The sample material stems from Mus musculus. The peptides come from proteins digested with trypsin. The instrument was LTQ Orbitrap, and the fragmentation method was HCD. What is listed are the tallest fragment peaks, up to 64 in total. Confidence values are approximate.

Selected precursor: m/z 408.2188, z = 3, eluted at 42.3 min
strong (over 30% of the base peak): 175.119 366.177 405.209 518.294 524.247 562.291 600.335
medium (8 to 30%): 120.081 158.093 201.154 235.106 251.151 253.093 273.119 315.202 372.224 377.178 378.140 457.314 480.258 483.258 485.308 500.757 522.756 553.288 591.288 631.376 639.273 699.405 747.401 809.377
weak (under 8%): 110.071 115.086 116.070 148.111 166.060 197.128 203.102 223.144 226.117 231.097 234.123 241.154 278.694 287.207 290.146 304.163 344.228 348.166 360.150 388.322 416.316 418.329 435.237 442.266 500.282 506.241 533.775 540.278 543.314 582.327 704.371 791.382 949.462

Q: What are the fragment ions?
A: y1 +R (175.119); y2 +D (290.146); y3 +S (377.178); y4 +F (524.247); y5 +D (639.273); y7 +GL (809.377); y8²⁺ +K[Dimethyl] (483.258); y9²⁺ +T (533.775); y10²⁺ +G (562.291); b7 (699.405); y1-NH3 (158.093); y2-NH3 (273.119); y3-NH3 (360.150); y4-H2O (506.241); y10-H2O²⁺ (553.288); internal FS (235.106); internal GTK[Dimethyl] (315.202); internal GTK[Dimethyl]G (372.224); internal K[Dimethyl]GLD (442.266); F immonium (120.081)

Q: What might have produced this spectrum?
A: VGTK[Dimethyl]GLDFSDR (prob. 0.90)

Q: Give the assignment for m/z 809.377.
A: It is y7 at m/z 809.377: the last 7 residues (GLDFSDR), charge 1+.